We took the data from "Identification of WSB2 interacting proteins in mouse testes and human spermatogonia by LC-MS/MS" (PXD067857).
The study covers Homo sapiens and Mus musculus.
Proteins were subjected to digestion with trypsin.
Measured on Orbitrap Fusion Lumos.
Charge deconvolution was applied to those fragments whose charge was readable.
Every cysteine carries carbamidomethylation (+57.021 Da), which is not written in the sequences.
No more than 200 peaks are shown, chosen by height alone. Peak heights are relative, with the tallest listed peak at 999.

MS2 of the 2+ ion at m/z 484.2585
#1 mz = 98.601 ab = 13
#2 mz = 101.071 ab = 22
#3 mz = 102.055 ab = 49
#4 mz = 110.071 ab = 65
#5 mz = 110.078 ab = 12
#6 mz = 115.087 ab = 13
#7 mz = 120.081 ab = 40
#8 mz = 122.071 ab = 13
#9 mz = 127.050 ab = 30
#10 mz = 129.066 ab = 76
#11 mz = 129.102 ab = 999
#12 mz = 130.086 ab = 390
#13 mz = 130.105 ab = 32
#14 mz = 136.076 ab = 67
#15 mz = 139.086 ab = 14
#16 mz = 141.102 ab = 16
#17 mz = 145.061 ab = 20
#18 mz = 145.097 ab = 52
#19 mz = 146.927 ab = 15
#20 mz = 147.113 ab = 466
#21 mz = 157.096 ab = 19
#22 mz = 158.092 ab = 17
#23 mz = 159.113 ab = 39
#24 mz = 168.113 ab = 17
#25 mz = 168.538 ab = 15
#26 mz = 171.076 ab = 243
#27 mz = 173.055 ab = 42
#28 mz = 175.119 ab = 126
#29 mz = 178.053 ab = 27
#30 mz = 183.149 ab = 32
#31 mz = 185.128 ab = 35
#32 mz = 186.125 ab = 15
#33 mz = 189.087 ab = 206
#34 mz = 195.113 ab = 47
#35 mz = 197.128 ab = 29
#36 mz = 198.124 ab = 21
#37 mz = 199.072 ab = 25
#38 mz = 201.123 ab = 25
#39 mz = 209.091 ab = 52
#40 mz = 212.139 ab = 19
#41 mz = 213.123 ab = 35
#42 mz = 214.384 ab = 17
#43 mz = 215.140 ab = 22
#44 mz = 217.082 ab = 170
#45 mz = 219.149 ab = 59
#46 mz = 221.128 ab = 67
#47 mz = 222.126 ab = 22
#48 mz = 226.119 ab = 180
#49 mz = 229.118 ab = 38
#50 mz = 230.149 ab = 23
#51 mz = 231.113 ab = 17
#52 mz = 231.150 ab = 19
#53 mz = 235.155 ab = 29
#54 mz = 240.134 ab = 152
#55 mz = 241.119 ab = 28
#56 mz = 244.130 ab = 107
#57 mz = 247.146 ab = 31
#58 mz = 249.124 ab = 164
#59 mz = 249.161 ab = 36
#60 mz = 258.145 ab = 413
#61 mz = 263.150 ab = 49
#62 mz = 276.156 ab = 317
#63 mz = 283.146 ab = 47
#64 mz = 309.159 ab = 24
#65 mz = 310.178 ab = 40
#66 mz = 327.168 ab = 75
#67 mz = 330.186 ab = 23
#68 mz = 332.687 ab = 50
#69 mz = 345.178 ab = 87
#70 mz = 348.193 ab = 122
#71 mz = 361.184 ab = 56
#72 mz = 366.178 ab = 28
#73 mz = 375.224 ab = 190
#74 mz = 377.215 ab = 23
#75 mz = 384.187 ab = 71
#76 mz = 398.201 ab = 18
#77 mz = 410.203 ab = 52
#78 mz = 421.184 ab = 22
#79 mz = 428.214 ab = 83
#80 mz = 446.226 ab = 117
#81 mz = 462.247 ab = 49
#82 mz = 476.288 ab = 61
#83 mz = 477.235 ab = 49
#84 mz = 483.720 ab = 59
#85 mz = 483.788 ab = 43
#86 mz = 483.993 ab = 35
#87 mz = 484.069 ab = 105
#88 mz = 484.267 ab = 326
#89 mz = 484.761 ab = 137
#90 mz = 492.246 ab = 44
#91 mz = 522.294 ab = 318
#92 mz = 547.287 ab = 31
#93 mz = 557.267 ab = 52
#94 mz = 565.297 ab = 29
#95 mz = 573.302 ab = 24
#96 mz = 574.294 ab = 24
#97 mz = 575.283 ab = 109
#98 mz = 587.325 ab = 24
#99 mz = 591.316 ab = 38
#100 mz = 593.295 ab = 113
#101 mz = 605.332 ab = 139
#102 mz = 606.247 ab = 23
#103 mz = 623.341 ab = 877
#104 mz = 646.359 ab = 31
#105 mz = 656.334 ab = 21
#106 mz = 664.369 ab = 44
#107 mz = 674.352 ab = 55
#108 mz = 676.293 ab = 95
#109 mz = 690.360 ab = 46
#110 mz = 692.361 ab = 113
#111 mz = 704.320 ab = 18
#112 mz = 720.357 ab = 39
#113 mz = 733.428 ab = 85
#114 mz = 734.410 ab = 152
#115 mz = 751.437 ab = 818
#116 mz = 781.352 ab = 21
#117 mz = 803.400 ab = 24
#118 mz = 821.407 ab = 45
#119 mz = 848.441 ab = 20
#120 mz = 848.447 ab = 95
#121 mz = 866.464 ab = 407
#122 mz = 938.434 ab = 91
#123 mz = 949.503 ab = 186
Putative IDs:
1. TDKTFVEK | 99%
Mods: none; Molecular formula: C43H70N10O15; Monoisotopic mass: 966.5022 Da; Share of listed intensity explained: 68%; Backbone bonds with an ion: 7 of 7; Specificity: one end was not made by the enzyme
Interpreted peaks: [(147.113, "y1"), (276.156, "y2"), (375.224, "y3"), (522.294, "y4"), (623.341, "y5"), (751.437, "y6"), (866.464, "y7"), (217.082, "b2"), (345.178, "b3"), (446.226, "b4"), (593.295, "b5"), (692.361, "b6"), (821.407, "b7"), (129.102, "y1-18"), (130.086, "y1-17"), (258.145, "y2-18"), (605.332, "y5-18"), (733.428, "y6-18"), (734.410, "y6-17"), (848.447, "y7-18"), (199.072, "b2-18"), (327.168, "b3-18"), (428.214, "b4-18"), (575.283, "b5-18"), (674.352, "b6-18"), (803.400, "b7-18"), (189.087, "a2"), (565.297, "a5"), (664.369, "a6"), (201.123, "int(VE-28)"), (212.139, "int(KT-18)"), (219.149, "int(FV-28)"), (221.128, "int(TF-28)"), (229.118, "int(VE)"), (230.149, "int(KT)"), (231.113, "int(TF-18)"), (244.130, "int(DK)"), (247.146, "int(FV)"), (249.124, "int(TF)"), (348.193, "int(TFV)"), (476.288, "int(KTFV)"), (477.235, "int(TFVE)"), (492.246, "int(DKTF)"), (102.055, "E immonium"), (120.081, "F immonium"), (130.105, "y1-18 13C")]